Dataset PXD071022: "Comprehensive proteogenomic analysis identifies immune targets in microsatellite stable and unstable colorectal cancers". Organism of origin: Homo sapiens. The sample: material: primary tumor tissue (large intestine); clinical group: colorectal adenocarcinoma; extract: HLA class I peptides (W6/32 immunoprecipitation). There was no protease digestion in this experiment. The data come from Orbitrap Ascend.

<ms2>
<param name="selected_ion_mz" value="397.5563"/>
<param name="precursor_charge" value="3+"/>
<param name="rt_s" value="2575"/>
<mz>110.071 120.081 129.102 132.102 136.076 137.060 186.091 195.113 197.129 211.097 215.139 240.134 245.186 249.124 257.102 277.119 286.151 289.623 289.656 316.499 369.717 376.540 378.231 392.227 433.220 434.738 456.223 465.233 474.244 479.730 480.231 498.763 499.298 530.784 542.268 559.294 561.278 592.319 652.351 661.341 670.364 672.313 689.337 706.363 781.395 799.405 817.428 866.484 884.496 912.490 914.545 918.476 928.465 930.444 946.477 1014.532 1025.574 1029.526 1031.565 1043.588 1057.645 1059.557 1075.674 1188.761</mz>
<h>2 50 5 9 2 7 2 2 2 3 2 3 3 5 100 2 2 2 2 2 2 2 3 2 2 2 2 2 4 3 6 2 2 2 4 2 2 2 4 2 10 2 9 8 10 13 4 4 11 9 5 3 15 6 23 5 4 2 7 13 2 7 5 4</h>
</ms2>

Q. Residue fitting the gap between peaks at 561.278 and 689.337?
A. The two peaks differ by 128.059; this matches glutamine (Q), residue mass 128.059.

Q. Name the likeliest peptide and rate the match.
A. FERQQKELL
Reliability: 0.99

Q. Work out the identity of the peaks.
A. 132.102 (y1), 245.186 (y2), 914.545 (y7), 1043.588 (y8), 277.119 (b2), 433.220 (b3), 561.278 (b4), 689.337 (b5), 817.428 (b6), 946.477 (b7), 1059.557 (b8), 1025.574 (y8-H2O), 672.313 (b5-NH3), 928.465 (b7-H2O), 465.233 (b7-NH3²⁺), 249.124 (a2), 661.341 (a5), 918.476 (a7), 1031.565 (a8), 542.268 (int. ERQQ), 120.081 (imm F)